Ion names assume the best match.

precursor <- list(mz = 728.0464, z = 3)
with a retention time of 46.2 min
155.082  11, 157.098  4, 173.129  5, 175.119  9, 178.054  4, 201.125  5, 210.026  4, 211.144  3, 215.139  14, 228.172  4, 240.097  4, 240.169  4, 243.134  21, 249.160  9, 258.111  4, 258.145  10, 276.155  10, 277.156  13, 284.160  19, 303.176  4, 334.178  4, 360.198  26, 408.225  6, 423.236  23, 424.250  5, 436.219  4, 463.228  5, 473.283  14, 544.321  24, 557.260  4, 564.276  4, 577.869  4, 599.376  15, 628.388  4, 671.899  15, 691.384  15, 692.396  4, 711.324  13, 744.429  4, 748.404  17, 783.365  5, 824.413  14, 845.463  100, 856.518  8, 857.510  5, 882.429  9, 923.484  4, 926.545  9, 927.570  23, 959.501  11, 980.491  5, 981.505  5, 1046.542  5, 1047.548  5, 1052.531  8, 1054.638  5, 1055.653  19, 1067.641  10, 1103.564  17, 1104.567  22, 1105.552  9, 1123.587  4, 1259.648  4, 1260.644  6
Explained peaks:
- y1, 175.119
- y2, 303.176
- y3, 360.198
- y4, 473.283
- y5, 544.321
- y6, 691.384
- y7, 748.404
- y8, 845.463
- y8 2+, 423.236
- y9, 959.501
- y10, 1046.542
- y11, 1103.564
- y13, 1259.648
- b2, 243.134
- b5, 557.260
- b7, 711.324
- b8, 824.413
- b9, 923.484
- b10, 980.491
- a2, 215.139
- int(GP), 155.082
- int(VG), 157.098
- int(EQ-H2O), 240.097
- int(EQ), 258.111
- y10 13C, 1047.548
- y11 13C, 1104.567
- y13 13C, 1260.644
Peptide matches:
#1 IEEQGPGIVGVGSNPGFAIGQR (confidence 99%)
Mods: none
Elemental formula: C95H152N28O31
Calculated mass: 2181.1178 Da
Backbone bonds with an ion: 17 of 21
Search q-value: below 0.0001
Protein match: Beta-lactamase-like protein (RAM_41580, A0A9R0UDG3)
Organism: Amycolatopsis mediterranei
Residues the ladder does not order: I1-E2, E3-G5, P6-G7

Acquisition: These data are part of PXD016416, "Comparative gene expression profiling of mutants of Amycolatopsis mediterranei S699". The sample originates from Amycolatopsis mediterranei S699. Experimental condition: material: cells. Proteins were digested with trypsin. Instrument | Q Exactive.